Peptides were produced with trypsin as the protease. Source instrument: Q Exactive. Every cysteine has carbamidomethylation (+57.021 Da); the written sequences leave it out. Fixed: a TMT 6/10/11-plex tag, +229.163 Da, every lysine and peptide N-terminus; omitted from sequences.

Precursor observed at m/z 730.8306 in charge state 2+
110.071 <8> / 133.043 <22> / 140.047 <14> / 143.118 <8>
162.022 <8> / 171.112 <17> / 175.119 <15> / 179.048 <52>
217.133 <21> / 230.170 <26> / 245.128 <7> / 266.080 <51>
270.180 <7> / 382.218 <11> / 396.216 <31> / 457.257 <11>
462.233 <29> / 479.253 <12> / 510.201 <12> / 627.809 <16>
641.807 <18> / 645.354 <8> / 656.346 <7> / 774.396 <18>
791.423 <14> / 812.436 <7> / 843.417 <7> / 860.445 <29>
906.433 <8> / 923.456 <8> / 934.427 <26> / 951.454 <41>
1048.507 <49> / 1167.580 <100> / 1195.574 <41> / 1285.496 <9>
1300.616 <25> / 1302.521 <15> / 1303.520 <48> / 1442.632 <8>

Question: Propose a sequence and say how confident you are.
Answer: FREECPFSC
Estimated probability: 99%

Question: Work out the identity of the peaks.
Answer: a7 (1167.580) | y1 (179.048) | y2 (266.080) | b6 (1048.507) | b7 (1195.574) | b5 (951.454) | b4 2+ (396.216) | tag ion (230.170) | b5-NH3 (934.427) | imm C(cam) (133.043) | int PF-CO (217.133) | b8 2+ (641.807) | b4-NH3 (774.396) | b4 (791.423) | y4 (510.201) | b3-NH3 (645.354) | a5 (923.456) | int PF (245.128)

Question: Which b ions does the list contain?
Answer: b4, b5, b6, b7 and b8.

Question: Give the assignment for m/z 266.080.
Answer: m/z 266.080 is labelled y2, which refers to the last 2 residues (SC), charge 1+.